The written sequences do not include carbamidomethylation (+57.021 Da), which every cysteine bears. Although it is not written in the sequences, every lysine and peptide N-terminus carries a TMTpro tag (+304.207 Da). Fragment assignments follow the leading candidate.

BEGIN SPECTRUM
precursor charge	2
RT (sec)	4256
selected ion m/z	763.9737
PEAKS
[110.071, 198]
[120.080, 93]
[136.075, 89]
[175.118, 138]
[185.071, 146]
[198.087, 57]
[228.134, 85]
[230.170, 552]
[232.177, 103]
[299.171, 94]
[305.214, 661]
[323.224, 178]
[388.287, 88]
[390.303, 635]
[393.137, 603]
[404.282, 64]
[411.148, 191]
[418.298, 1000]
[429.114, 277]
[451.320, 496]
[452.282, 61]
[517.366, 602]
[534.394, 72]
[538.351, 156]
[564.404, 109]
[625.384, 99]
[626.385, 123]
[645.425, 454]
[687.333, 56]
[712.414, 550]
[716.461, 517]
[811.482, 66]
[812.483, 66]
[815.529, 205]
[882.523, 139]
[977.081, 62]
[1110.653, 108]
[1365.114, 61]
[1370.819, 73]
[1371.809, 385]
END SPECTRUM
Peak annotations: 418.298: b1; 305.214: intact tag; 390.303: a1; 517.366: b2; 712.414: y4; 716.461: b4; 451.320: y1; 645.425: b3; 815.529: b5; 538.351: y2; 882.523: y6; 625.384: y3; 299.171: internal VQA; 228.134: internal VQ; 812.483: y5 M+1; 811.482: y5
Proposed peptide: IVQAVSSSK
ID confidence: 99%
Runners-up: none found
PTMs: only the fixed ones; Chemical formula: C55[13C]14H121N13[15N]4O20; Precursor error: +0.2 ppm; Bond coverage: 8 of 8; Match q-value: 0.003; Source protein: Histone H1.1 (H1-1, P43275); Precursor neutral mass: 1525.933 Da; Specificity: one end was not made by the enzyme

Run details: This sample is of Mus musculus origin. Experimental condition: material: chondrocytes; extract: total protein (unenriched); fraction: 05. Protein digestion was performed with trypsin. The mass spectrometer was Orbitrap Fusion Lumos.